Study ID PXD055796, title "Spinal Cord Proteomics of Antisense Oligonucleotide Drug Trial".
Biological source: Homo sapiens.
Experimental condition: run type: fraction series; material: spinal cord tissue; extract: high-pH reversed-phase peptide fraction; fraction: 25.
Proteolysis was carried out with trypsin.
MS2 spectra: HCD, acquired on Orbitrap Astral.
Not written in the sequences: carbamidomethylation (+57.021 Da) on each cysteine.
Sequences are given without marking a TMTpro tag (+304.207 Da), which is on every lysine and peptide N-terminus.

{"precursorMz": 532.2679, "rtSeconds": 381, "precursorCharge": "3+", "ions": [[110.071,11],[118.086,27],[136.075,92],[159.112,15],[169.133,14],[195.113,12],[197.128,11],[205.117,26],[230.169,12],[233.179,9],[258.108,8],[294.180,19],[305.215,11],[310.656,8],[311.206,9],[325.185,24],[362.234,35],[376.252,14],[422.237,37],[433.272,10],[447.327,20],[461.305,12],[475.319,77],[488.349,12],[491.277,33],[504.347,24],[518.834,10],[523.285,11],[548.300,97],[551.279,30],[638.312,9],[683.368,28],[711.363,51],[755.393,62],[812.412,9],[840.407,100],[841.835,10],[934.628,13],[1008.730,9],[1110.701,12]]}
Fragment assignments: 118.086: y1, 205.117: y2, 755.393: y7, 376.252: b1, 491.277: b2, 548.300: b3, 711.363: b4, 840.407: b5, 683.368: a4, 812.412: a5, 169.133: int. PV-CO, 195.113: int. PP, 197.128: int. PV, 258.108: int. QE, 294.180: int. PPV, 325.185: int. PVQ, 422.237: int. PPVQ, 551.279: int. PPVQE, 638.312: int. PPVQES, 136.075: Y immonium, 305.215: intact tag
ID: ADGYEPPVQESV
Probability correct: 0.99
Chemical formula: C64[13C]7H108N14[15N]2O25 | Mass error: -1.8 ppm | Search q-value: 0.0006 | Protein match: Small ribosomal subunit protein eS1 (RPS3A, P61247) | Location: 253-264